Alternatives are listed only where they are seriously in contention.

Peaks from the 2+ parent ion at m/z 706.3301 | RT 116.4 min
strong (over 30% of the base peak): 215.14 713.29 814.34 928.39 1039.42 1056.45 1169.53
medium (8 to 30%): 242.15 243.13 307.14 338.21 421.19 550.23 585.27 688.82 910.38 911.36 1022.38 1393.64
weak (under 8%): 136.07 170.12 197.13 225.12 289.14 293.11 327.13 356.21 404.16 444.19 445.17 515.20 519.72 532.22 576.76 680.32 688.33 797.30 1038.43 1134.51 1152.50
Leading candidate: EILQNTYENC[Carbamidomethyl]K
Estimated confidence: 0.99
Calculated monoisotopic mass: 1410.6449 Da; Matched intensity: 84%; Bond coverage: 8 of 10; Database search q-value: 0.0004; Order not fixed by the main ion series: E1-I2, C10-K11
Fragment assignments: y7+ 928.39 | y8+ 1056.45 | y9+ 1169.53 | a2+ 215.14 | y5+ 713.29 | y6+ 814.34 | y8-NH3+ 1039.42 | y2+ 307.14 | y4+ 550.23 | y9++ 585.27 | y3+ 421.19 | b2+ 243.13 | y7-NH3+ 911.36 | b3-H2O+ 338.21 | y7-H2O+ 910.38 | y3-NH3+ 404.16 | y8-H2O+ 1038.43 | y4-H2O+ 532.22 | y9-NH3++ 576.76 | y8-H2O++ 519.72 | y9-NH3+ 1152.50 | y6-NH3+ 797.30 | internal-YE 293.11

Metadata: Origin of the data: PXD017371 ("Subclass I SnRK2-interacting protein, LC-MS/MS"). This sample is of Arabidopsis thaliana origin. Experimental condition: material: seedlings, GFP immunoprecipitate; extract: anti-GFP co-immunoprecipitation. The peptides result from digestion with trypsin. Recorded on TripleTOF 5600.